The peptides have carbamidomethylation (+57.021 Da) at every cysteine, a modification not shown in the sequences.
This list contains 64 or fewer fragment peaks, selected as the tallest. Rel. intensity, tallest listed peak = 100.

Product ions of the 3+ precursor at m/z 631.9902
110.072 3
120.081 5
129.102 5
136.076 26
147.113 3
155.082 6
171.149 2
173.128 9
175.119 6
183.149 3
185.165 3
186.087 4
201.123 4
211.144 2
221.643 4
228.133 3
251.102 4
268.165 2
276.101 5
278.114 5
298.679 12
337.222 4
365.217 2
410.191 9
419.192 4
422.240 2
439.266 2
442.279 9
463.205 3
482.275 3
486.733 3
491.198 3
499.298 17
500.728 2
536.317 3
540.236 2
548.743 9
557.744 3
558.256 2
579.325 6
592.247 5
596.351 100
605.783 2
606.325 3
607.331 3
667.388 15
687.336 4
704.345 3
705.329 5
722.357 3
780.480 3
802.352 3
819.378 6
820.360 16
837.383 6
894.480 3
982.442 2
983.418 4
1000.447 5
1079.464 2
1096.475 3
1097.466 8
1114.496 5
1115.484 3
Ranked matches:
1. QQNHTLDYNLAPGPLGR 99%
Modifications: none
Molecular formula: C82H128N26O26
Monoisotopic mass: 1892.9493 Da
Error: -0.3 ppm
Intensity explained: 80%
Bonds covered: 9 of 16
Observed mass: 1892.949 Da
Residues the ladder does not order: Q1-L6, P14-G16
Peak assignments:
  110.07 imm. H
  136.08 imm. Y
  155.08 int PG
  175.12 y1
  183.15 int PL-CO
  211.14 int PL
  221.64 y4²⁺
  228.13 int NL
  268.17 int GPL
  278.11 int YN
  298.68 y6²⁺
  365.22 int PGPL
  410.19 b7-H2O²⁺
  419.19 b7²⁺
  422.24 int PGPLG
  442.28 y4
  482.28 y5-NH3
  491.20 b4-NH3
  499.30 y5
  500.73 b8²⁺
  548.74 b9-H2O²⁺
  557.74 b9²⁺
  579.33 y6-NH3
  592.25 b5-NH3
  596.35 y6
  605.78 b10-NH3²⁺
  667.39 y7
  704.35 b6-H2O
  705.33 b6-NH3
  722.36 b6
  780.48 y8
  819.38 b7-H2O
  820.36 b7-NH3
  837.38 b7
  982.44 b8-H2O
  983.42 b8-NH3
  1000.45 b8
  1096.48 b9-H2O
  1097.47 b9-NH3
  1114.50 b9

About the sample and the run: Sample conditions: run type: standard. Fragmentation technique: HCD. Origin: chemical peptide synthesis.